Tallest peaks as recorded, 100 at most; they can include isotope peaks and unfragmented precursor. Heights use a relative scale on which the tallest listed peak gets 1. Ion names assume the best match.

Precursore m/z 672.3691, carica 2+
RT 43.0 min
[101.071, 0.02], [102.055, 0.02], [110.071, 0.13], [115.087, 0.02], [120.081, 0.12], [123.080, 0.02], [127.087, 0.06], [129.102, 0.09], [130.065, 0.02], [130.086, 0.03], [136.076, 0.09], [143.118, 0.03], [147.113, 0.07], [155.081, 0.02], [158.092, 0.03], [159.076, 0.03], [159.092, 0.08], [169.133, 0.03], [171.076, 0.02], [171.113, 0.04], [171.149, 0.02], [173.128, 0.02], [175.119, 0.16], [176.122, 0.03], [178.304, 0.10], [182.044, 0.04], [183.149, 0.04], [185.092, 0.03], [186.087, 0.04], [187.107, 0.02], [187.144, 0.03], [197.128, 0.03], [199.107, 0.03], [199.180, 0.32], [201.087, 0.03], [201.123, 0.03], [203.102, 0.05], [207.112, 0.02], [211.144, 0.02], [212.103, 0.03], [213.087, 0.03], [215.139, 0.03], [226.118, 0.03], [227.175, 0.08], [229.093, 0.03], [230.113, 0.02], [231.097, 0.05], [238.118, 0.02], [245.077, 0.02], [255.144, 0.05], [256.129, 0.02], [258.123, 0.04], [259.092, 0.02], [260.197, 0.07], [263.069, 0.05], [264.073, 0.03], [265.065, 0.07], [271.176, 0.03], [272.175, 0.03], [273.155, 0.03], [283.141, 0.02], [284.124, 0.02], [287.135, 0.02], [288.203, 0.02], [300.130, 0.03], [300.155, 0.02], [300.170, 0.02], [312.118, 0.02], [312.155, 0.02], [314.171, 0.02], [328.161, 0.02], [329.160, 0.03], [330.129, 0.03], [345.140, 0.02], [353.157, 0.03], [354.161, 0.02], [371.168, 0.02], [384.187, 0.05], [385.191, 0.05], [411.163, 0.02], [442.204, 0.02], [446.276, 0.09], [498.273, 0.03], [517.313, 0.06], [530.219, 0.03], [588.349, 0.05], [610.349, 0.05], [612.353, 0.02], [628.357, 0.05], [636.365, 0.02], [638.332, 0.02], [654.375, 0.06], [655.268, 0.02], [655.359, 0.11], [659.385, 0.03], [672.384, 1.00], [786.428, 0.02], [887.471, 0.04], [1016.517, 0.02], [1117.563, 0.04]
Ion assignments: 147.113 [y1], 260.197 [y2], 446.276 [y3], 517.313 [y4], 588.349 [y5], 659.385 [y6], 887.471 [y8], 1016.517 [y9], 1117.563 [y10], 227.175 [b2], 129.102 [y1-H2O], 130.086 [y1-NH3], 199.180 [a2], 300.130 [int(NNA)], 328.161 [int(NAAA)], 329.160 [int(AAW)], 345.140 [int(TEN)], 371.168 [int(NNAA)], 102.055 [imm. E], 159.092 [imm. W]
Hits:
* LITENNAAAWLK | 0.99
PTMs: none
Molecular formula: C61H98N16O18
Calculated monoisotopic mass: 1342.7245 Da
Cleavages seen: 9 of 11
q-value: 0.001
Protein match: ALF2 (O3P69_004148, A4ZPI9)
Protein positions: 111-122
Measured neutral mass: 1342.724 Da
Order not shown by the fragments: none

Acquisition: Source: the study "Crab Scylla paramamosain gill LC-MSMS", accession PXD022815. This one is from Scylla paramamosain. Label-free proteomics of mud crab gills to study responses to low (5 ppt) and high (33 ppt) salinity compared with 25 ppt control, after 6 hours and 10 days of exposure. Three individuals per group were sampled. Protease used: trypsin. These are HCD spectra acquired on Orbitrap Fusion Lumos.